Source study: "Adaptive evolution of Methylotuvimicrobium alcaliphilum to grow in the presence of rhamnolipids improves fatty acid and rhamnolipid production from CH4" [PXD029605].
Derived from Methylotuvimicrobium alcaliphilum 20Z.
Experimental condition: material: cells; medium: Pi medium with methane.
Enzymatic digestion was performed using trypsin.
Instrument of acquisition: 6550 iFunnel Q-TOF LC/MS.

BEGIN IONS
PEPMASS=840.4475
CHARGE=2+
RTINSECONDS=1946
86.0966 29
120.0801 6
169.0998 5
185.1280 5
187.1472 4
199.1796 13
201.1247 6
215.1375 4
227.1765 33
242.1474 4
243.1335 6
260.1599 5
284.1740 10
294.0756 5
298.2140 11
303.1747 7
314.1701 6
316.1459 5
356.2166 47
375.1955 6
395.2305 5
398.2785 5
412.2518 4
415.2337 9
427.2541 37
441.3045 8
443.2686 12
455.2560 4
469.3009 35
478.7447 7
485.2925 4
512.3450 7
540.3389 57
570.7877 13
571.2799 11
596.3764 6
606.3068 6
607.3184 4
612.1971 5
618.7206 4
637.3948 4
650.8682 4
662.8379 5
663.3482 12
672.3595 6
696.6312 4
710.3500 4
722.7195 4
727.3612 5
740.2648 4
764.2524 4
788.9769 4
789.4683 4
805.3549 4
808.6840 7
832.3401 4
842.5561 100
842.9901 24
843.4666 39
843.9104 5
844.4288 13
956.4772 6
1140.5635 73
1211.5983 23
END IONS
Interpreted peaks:
- y2, 303.1747
- y8, 956.4772
- y8++, 478.7447
- y10, 1140.5635
- y10++, 570.7877
- y11, 1211.5983
- y11++, 606.3068
- y12++, 662.8379
- y13++, 727.3612
- b2, 227.1765
- b3, 356.2166
- b4, 469.3009
- b5, 540.3389
- b6, 637.3948
- a2, 199.1796
- a4, 441.3045
- a5, 512.3450
- internal-IA, 185.1280
- internal-IE-CO, 215.1375
- internal-QL, 242.1474
- internal-IE, 243.1335
- internal-EIA, 314.1701
- internal-IEIA, 427.2541
- immonium L/I, 86.0966
Ranked matches:
#1 LIEIAPSPQLDEAQR: confident
PTMs: none
Chemical formula: C73H122N20O25
Precursor error: -5.1 ppm
Share of listed intensity explained: 54%
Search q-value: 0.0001
Protein: Biotin carboxylase (accC, G4SUW1)
Position in protein: 237-251
Protein's organism: Methylotuvimicrobium alcaliphilum
Stretches of unproven order: P8-A13, Q14-R15